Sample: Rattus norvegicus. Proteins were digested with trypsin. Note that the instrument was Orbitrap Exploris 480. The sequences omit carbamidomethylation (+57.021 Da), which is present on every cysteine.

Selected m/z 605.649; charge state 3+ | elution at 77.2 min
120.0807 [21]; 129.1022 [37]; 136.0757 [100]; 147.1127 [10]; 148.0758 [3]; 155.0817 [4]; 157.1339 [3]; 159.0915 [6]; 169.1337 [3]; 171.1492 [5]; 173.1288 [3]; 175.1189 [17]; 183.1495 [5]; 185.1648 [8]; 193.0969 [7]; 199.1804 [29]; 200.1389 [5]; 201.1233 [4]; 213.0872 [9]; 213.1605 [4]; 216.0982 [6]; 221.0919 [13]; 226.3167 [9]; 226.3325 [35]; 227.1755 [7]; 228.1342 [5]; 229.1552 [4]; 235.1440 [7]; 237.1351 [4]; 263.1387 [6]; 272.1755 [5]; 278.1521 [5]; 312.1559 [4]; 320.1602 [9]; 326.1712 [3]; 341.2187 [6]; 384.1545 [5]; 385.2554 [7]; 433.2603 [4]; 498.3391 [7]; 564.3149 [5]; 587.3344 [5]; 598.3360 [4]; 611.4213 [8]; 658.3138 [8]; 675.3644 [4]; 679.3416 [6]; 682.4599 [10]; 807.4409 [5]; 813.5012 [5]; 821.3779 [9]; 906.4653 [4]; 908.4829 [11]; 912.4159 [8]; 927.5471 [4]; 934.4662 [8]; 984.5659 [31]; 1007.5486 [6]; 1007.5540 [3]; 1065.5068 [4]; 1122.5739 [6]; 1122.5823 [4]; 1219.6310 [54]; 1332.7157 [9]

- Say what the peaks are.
  * 175.12 = y1
* 564.31 = y4
* 679.34 = y5
* 807.44 = y6
* 908.48 = y7
* 1007.55 = y8
* 1122.58 = y9
* 1219.63 = y10
* 1332.72 = y11
* 221.09 = b2
* 384.15 = b3
* 193.10 = a2
* 312.16 = PDV internal
* 320.16 = GYV internal
* 326.17 = LPD internal
* 120.08 = immonium F
* 136.08 = immonium Y

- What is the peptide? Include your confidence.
  YGYVLPDVTKDELFR (high)
Another precursor seems to contribute: LIGNMALLPIR (2+), giving b2 227.18, y3 385.26, y4 498.34, y5 611.42, y6 682.46, y7 813.50, y8 927.55, y9 984.57